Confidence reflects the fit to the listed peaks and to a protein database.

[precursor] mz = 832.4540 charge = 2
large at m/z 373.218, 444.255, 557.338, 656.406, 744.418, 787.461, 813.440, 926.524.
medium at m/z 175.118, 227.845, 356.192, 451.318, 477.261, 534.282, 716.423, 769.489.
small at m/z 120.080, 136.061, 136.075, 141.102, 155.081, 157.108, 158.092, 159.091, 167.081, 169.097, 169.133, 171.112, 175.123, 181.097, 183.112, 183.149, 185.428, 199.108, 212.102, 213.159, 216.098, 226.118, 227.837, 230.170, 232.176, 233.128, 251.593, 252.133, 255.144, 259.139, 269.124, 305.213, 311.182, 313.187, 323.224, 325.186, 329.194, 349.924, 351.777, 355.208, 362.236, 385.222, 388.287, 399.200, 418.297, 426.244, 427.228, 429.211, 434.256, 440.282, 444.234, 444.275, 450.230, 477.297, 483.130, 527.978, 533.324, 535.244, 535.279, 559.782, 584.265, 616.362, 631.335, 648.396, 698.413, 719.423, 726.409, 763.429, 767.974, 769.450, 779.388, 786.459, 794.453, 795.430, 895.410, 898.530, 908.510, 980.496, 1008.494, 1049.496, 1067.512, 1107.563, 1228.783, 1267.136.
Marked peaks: internal AP-CO at 141.102, internal GP at 155.081, y1-H2O at 157.108, y1-NH3 at 158.092, internal AP at 169.097, internal PT-CO at 171.112, y1 at 175.118, internal PT-H2O at 181.097, internal PT at 199.108, internal LV at 213.159, y2-NH3 at 259.139, tag ion at 305.213, y3-H2O at 355.208, y3-NH3 at 356.192, b1 at 362.236, y3 at 373.218, y4-H2O at 426.244, y4-NH3 at 427.228, y4 at 444.255, b2 at 477.261, b3 at 534.282, y5 at 557.338, b4 at 631.335, y6 at 656.406, a5 at 716.423, b5-H2O at 726.409, b5 at 744.418, y7 at 769.489, b6 at 895.410, a7 at 980.496, b7 at 1008.494, b8 at 1107.563
Interpretation: [TMTpro]-GDGPIC[Trioxidation]LVLAPTR
Estimated confidence: highly likely, 90%
Alternative assignments: -
PTMs: a TMTpro tag on the N-terminus and trioxidation on C6 | Calculated mass: 1662.8935 Da | Matched intensity: 61% | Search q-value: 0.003 | Precursor neutral mass: 1662.893 Da

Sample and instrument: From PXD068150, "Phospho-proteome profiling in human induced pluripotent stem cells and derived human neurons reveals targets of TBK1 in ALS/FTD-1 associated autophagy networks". Material from Homo sapiens was analysed. The sample: method: TMTpro 18-plex, Orbitrap HCD MS2. The enzyme used for digestion was trypsin. The experiment used HCD for fragmentation.